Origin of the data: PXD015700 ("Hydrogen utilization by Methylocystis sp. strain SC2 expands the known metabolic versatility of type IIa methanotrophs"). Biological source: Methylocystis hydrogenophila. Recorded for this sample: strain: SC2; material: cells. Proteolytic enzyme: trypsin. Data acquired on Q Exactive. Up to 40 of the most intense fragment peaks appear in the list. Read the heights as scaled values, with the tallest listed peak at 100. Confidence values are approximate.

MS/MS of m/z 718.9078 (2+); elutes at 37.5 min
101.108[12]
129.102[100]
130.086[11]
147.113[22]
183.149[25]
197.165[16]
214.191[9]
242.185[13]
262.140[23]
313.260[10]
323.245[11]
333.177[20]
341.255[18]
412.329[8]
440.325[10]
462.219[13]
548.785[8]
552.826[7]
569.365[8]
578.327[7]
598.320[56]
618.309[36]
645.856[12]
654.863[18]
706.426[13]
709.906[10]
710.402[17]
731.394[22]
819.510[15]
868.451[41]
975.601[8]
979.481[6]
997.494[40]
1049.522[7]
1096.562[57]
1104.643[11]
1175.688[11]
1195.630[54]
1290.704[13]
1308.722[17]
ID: KIVVEHLGVEADK
Probability correct: 0.99
Calculated mass: 1435.8035 Da
Mass error: -1.7 ppm
Backbone bonds with an ion: 11 of 12
Source protein: Acyl carrier protein (acpP, A0A3G8M9P0)
Residues: 10-22
Precursor neutral mass: 1435.801 Da
Matched peaks: y1 +K at 147.11; y2 +D at 262.14; y3 +A at 333.18; y4 +E at 462.22; y6 +GV at 618.31; y7 +L at 731.39; y8 +H at 868.45; y9 +E at 997.49; y10 +V at 1096.56; y10(2+) at 548.79; y11 +V at 1195.63; y11(2+) at 598.32; y12 +I at 1308.72; y12(2+) at 654.86; b2 +KI at 242.19; b3 +V at 341.26; b4 +V at 440.33; b5 +E at 569.37; b6 +H at 706.43; b7 +L at 819.51; b9 +GV at 975.60; b10 +E at 1104.64; b10(2+) at 552.83; b11 +A at 1175.69; b12 +D at 1290.70; b12(2+) at 645.86; y1-H2O at 129.10; y1-NH3 at 130.09; y9-H2O at 979.48; b3-H2O at 323.25; a1 at 101.11; a2 at 214.19; a3 at 313.26; a4 at 412.33; p-H2O(2+) at 709.91; p-NH3(2+) at 710.40